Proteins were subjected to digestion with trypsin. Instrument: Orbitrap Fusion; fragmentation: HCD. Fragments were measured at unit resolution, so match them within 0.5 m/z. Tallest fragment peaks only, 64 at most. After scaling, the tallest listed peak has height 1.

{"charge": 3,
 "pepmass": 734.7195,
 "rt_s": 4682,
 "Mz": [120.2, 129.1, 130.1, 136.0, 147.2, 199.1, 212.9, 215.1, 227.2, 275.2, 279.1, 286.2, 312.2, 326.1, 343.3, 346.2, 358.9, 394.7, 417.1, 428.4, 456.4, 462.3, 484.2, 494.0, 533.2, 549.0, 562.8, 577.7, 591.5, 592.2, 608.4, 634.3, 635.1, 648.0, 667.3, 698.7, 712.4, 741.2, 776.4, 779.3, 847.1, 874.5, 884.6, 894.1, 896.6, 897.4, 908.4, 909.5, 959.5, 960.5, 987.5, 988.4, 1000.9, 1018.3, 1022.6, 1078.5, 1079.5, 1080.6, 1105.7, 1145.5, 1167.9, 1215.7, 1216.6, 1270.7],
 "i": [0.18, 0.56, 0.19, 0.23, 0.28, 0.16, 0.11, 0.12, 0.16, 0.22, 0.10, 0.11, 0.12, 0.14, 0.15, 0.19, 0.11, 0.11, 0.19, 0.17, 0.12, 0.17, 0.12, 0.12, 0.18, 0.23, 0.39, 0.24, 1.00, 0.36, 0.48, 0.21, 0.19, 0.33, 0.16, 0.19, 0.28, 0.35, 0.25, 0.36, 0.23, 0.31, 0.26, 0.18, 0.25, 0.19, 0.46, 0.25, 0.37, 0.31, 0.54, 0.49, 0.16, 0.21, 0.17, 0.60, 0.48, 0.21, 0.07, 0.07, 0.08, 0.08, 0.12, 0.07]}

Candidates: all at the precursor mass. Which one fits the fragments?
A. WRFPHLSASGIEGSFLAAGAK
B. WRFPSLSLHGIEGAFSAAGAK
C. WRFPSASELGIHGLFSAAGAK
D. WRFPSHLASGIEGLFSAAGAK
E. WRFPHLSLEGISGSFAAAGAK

B
Matching the b and y ions to the spectrum gives 6 for A, 21 for B, 7 for C, 8 for D and 10 for E.

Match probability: 99%
Peak assignments: 591.5 b10++, 1078.5 y12, 129.1 y1-H2O, 987.5 b8, 1079.5 y12 isotope, 608.4 y13++, 908.4 y10, 562.8 b9++, 779.3 y9, 741.2 b13++, 648.0 b11++, 874.5 b7, 712.4 b12++, 147.2 y1, 884.6 b16-H2O++, 776.4 b14++, 909.5 y10 isotope, 275.2 y3, 634.3 y7-NH3, 417.1 y5, 346.2 y4, 120.2 F immonium, 462.3 a3, 343.3 b2, 326.1 b2-NH3 or y7++, 394.7 b10+++ or b6++, 1215.7 y13